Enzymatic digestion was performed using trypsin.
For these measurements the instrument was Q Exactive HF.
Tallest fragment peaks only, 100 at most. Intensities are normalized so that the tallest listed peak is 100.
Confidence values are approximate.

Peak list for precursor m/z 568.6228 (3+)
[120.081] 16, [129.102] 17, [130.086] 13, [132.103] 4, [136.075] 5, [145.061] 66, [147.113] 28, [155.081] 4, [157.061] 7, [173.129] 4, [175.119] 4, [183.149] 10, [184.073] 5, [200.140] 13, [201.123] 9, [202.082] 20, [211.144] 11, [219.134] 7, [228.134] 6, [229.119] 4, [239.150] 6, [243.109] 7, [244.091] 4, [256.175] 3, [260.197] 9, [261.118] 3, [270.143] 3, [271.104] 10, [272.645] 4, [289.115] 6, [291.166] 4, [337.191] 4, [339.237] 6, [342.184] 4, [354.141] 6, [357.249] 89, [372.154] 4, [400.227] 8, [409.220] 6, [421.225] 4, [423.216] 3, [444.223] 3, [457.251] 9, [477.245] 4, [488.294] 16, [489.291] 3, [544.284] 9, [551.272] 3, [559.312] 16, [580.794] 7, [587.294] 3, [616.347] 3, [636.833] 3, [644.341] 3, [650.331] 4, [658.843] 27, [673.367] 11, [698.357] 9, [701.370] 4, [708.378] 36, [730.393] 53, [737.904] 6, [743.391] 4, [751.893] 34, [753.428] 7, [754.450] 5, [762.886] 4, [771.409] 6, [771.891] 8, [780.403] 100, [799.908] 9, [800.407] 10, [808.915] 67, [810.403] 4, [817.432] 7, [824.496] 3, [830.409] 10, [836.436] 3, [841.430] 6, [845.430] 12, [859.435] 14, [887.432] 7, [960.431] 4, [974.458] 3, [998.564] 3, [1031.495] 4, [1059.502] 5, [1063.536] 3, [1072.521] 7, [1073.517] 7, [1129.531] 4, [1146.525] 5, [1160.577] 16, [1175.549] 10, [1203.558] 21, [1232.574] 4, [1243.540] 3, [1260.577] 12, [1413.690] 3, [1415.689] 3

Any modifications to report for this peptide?
None to report.

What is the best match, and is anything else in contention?
SGGSVRPGFEGGQMPLK - 0.99

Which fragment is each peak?
* 780.403 = y15++
* 357.249 = y3
* 808.915 = y16++
* 145.061 = b2
* 730.393 = y7
* 708.378 = y13++
* 751.893 = y14++
* 147.113 = y1
* 658.843 = y12++
* 202.082 = b3
* 129.102 = y1-H2O
* 120.081 = imm. F
* 1160.577 = y11
* 488.294 = y4
* 859.435 = y8
* 130.086 = y1-NH3
* 845.430 = b9
* 673.367 = y6
* 211.144 = int PL
* 183.149 = int PL-CO
* 271.104 = b4-H2O
* 800.407 = y16-NH3++
* 698.357 = b8
* 544.284 = b6
* 260.197 = y2
* 799.908 = y16-H2O++
* 400.227 = int GSVR
* 771.891 = y15-NH3++
* 817.432 = a9
* 580.794 = y11++
* 243.109 = int GGQ
* 339.237 = y3-H2O
* 841.430 = y8-H2O
* 289.115 = b4
* 184.073 = b3-H2O
* 650.331 = y12-NH3++
* 272.645 = b6++
* 342.184 = int MPL
* 337.191 = y6++
* 155.081 = int PG
* 1031.495 = b11
* 372.154 = int EGGQ
* 244.091 = int EGG
* 256.175 = int VR
* 261.118 = a4
* 616.347 = y5
* 423.216 = b9++

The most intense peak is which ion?
The peak at m/z 780.403 is the ion y15++, which here means the last 15 residues (GSVRPGFEGGQMPLK), charge 2+.